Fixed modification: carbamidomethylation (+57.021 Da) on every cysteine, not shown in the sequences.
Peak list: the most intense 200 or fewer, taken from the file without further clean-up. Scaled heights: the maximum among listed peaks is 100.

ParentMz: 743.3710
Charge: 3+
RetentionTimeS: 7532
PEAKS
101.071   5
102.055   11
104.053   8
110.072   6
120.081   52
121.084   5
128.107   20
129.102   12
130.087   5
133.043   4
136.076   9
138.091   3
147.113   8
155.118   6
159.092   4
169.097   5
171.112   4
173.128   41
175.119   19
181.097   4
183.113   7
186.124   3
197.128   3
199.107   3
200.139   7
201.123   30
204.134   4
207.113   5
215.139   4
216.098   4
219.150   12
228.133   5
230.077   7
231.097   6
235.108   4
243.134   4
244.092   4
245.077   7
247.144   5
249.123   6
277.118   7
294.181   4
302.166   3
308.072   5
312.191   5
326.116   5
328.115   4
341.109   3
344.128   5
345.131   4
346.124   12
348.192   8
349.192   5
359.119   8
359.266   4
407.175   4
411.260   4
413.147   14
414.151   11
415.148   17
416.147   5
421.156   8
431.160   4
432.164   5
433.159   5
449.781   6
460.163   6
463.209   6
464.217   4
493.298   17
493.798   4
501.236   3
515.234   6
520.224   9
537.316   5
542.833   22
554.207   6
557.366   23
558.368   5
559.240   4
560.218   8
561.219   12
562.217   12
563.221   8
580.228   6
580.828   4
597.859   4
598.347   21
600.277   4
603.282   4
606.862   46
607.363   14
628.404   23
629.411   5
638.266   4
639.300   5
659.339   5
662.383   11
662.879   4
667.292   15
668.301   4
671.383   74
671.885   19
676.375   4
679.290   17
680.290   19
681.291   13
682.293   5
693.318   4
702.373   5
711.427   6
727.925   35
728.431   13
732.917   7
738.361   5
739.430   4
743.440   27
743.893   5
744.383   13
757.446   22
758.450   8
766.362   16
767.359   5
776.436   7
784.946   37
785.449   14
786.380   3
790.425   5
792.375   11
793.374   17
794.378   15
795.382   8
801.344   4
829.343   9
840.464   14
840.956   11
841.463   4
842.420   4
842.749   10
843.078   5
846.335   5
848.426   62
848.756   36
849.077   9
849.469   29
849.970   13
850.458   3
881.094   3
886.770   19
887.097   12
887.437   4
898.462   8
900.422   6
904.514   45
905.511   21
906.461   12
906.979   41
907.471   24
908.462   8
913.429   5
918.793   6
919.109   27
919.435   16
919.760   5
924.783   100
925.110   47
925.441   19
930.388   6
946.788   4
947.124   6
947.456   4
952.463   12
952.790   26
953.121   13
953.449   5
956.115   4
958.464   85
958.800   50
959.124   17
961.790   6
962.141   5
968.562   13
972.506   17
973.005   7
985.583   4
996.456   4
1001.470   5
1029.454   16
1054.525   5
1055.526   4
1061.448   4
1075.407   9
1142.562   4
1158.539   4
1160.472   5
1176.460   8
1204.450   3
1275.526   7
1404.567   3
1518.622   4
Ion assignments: 147.113 [y1], 359.266 [y3], 557.366 [y5], 628.404 [y6], 757.446 [y7], 904.514 [y8], 247.144 [b2], 407.175 [b3], 554.207 [b4], 667.292 [b5], 766.362 [b6], 996.456 [b8], 129.102 [y1-H2O], 130.087 [y1-NH3], 739.430 [y7-H2O], 219.150 [a2], 639.300 [a5], 102.055 [imm E], 104.053 [imm M], 120.081 [imm F], 133.043 [imm C(cam)], 121.084 [imm F iso1], 558.368 [y5 iso1], 629.411 [y6 iso1], 668.301 [b5 iso1], 758.450 [y7 iso1], 767.359 [b6 iso1], 905.511 [y8 iso1]
Plausible peptides:
#1 FVCM[Oxidation]LVTEDNVFEAPTLVK	near certain
Modified residues: oxidation on M4 | Monoisotopic mass: 2227.0905 Da | Error: +0.3 ppm | Cleavages seen: 12 of 18 | Protein: CD166 antigen (Alcam, Q61490) | Precursor neutral mass: 2227.091 Da

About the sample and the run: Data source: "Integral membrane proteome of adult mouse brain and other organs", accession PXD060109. Sample from Mus musculus. Proteins were digested with trypsin.